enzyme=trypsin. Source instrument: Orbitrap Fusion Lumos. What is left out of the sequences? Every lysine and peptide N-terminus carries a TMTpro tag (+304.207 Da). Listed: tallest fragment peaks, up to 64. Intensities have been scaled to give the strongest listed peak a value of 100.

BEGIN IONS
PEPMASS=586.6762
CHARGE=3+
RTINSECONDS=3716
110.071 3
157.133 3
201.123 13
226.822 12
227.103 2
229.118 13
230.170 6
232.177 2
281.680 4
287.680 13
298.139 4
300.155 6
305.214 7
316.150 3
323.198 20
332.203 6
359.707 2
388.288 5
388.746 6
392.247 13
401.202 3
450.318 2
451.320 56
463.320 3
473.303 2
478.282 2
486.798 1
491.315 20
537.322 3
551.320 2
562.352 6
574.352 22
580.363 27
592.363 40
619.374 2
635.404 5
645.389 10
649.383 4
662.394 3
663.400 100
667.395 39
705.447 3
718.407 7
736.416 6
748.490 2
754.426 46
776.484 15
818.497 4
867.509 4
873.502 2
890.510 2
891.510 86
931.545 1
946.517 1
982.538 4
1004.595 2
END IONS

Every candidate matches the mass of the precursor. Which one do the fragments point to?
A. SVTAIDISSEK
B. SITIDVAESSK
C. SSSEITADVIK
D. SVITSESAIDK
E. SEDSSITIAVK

It is A, SVTAIDISSEK. Matching the b and y ions to the spectrum gives 13 for A, 4 for B, 2 for C, 4 for D and 3 for E.

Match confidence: confident
Assignments:
201.123,int. VT
229.118,int. ID
281.680,y2-H2O++
298.139,int. DIS-H2O
300.155,int. AID
305.214,tag ion
316.150,int. DIS
392.247,b1
401.202,int. TAID
451.320,y1
463.320,a2
473.303,b2-H2O
491.315,b2
562.352,y2-H2O
574.352,b3-H2O
580.363,y2
592.363,b3
635.404,a4
645.389,b4-H2O
649.383,y3-H2O
663.400,b4
667.395,y3
736.416,y4-H2O
748.490,a5
754.426,y4
776.484,b5
867.509,y5
873.502,b6-H2O
891.510,b6
982.538,y6
1004.595,b7